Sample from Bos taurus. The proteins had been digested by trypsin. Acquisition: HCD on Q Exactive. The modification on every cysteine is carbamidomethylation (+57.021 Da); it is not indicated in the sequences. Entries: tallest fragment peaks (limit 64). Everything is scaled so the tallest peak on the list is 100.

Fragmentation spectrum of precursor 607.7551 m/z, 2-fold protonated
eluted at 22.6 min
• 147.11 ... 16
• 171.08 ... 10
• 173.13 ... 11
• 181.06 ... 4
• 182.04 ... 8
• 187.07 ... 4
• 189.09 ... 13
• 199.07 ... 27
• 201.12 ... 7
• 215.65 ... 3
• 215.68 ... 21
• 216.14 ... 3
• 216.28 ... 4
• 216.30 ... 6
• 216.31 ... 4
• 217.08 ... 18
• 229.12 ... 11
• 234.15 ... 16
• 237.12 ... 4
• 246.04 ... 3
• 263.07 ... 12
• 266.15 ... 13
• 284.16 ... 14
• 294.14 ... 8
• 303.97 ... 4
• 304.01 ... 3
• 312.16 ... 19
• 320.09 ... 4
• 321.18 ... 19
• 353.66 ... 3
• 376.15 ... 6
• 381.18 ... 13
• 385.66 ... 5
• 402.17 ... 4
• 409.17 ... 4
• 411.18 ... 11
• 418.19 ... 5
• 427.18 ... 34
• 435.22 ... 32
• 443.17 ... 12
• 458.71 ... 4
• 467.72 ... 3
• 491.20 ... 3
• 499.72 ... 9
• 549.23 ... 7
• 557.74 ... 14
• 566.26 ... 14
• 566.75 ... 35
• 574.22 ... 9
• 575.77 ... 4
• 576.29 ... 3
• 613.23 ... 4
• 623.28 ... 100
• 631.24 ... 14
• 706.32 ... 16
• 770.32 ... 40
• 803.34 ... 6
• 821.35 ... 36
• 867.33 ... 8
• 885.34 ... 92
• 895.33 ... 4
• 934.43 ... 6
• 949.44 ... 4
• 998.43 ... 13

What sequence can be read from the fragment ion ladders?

Precursor record: m/z 607.7551 | charge 2+ | neutral mass 1213.496 Da.

With water plus a proton (19.018) as the starting point, the y ladder from the C-terminus reads:
y1 147.11: +128.09 = K
y2 234.15: +87.04 = S
y3 321.18: +87.03 = S
y4 435.22: +114.04 = N
y5 566.26: +131.04 = M
y6 623.28: +57.02 = G
y7 770.32: +147.04 = M(+15.99)
y8 885.34: +115.02 = D
y9 998.43: +113.09 = L/I
How far from the last y ion to MH+? 216.07 = maybe D + T, or E + S; order not shown

Putting the steps together: <216.07>LDM[+15.9949]GMNSSK. This is not a full sequence. Each L may be isoleucine.

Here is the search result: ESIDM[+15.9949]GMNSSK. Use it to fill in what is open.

ES weighs 216.075, for the gap of 216.07.
Peptide mass: 1213.495 Da (calculated).

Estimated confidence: secure, 99%
Assigned peaks: 623.28 is y6 | 885.34 is y8 | 770.32 is y7 | 821.35 is y8-CH4SO | 427.18 is b4-H2O | 435.22 is y4 | 199.07 is b2-H2O | 312.16 is b3-H2O | 321.18 is y3 | 217.08 is b2 | 234.15 is y2 | 706.32 is y7-CH4SO | 147.11 is y1 | 631.24 is b6-H2O | 566.26 is y5 | 189.09 is a2 | 998.43 is y9 | 443.17 is y8++ | 263.07 is int. DM[+15.9949] | 173.13 is int. SI-CO | 229.12 is int. ID | 411.18 is y8-CH4SO++ | 499.72 is y9++ | 574.22 is b5-H2O | 867.33 is y8-H2O | 201.12 is int. SI | 549.23 is y5-NH3 | 376.15 is int. IDM[+15.9949] | 934.43 is y9-CH4SO | 418.19 is y4-NH3 | 385.66 is y7++ | 320.09 is int. DM[+15.9949]G | 353.66 is y7-CH4SO++ | 491.20 is y9-NH3++ | 216.14 is y2-H2O